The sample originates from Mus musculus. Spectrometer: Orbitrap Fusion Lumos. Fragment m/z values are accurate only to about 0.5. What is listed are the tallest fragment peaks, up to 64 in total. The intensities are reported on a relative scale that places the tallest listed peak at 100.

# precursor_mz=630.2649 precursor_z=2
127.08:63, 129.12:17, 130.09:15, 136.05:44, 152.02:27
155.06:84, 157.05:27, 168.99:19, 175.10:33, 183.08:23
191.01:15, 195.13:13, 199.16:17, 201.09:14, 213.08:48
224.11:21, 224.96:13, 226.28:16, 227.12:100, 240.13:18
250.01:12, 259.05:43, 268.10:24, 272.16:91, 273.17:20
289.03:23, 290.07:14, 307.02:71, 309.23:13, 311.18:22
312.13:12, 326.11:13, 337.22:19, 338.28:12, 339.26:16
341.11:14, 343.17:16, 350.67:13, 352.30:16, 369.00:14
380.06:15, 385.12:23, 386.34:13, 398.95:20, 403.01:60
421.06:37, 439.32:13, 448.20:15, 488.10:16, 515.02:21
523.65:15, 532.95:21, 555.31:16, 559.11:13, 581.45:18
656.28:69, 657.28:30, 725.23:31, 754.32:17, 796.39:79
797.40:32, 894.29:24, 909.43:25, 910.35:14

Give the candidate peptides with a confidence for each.
GPLAS[Phospho]PAFS[Phospho]PR
Match confidence: 99%

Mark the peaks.
y(2)	272.16
b(2)	155.06
y(6)-H3PO4 or b(7)-H2O	656.28
a(2)	127.08
y(1)	175.10
y(5)	657.28
y(1)-H2O	157.05
y(8)-H3PO4	894.29
b(3)	268.10
a(4)	311.18
p-H3PO4++	581.45
a(3)	240.13
y(6)	754.32
b(4)	339.26
y(3)-H3PO4	341.11

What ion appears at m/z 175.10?
The ion at m/z 175.10 is y(1), corresponding to the last residue (R), charge 1+.

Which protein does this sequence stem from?
SH3 and multiple ankyrin repeat domains protein 3 (Shank3, Q4ACU6), residues 1155 to 1165.

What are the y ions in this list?
y1, y2, y5 and y6.

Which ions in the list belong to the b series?
b2, b3 and b4.